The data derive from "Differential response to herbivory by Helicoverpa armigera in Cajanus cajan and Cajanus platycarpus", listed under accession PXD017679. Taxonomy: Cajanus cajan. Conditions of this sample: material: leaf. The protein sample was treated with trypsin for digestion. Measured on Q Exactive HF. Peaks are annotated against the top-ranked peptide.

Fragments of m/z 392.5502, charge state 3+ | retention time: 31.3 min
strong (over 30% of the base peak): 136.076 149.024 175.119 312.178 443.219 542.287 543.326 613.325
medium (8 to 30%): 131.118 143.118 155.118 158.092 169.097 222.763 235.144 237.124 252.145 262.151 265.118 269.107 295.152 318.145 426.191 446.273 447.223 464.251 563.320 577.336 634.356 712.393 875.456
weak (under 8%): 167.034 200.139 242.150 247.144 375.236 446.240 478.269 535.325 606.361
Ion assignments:
* 443.219 = y3
* 613.325 = y5
* 175.119 = y1
* 542.287 = y4
* 136.076 = immonium Y
* 312.178 = y2
* 464.251 = b4
* 712.393 = y6
* 237.124 = int TY-CO
* 295.152 = y2-NH3
* 269.107 = int MH
* 563.320 = b5
* 265.118 = int TY
* 634.356 = b6
* 426.191 = y3-NH3
* 447.223 = b4-NH3
* 158.092 = y1-NH3
* 875.456 = y7
* 446.240 = b4-H2O
* 200.139 = b2
* 535.325 = a5
* 606.361 = a6
Ranked matches:
* KATYVAVMHR (99%)
Modified residues: none
Cleavages seen: 8 of 9
Source protein: Aminopeptidase (KK1_040231, A0A151R7C2)
Protein's organism: Cajanus cajan
Measured neutral mass: 1174.629 Da
Stretches of unproven order: K1-A2